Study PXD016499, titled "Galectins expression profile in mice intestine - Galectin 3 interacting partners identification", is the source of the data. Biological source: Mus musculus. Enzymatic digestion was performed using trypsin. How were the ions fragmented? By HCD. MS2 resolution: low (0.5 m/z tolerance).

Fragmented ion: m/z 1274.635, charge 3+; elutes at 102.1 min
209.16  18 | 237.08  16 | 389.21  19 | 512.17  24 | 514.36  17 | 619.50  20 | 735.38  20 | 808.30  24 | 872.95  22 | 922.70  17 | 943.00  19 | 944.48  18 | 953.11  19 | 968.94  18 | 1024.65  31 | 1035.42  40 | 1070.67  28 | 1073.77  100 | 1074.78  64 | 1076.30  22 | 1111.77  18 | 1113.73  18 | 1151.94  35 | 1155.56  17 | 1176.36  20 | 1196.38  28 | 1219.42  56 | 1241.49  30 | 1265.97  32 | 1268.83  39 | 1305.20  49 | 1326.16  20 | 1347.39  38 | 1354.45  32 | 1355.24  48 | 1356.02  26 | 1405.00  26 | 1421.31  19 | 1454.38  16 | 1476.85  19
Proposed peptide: VGNIEIKDLMVGDEASELRSMLEVNYPMEN[+0.9840]GIVR
Conf.: doubtful
Next best: VGNIEIKDLMVGDEASELRSMLEVNYPMENGIVR picked at isotope +1 - doubtful; VGNIEIKDLMVGDEASELRSMLEVN[+0.9840]YPMENGIVR - doubtful
Assignments (top candidate):
y18 2+ 1076.30
y20 2+ 1155.56
y21 2+ 1219.42
y24 2+ 1355.24
b10 1113.73
b19 2+ 1035.42
b23 2+ 1265.97
p-H2O 3+ 1268.83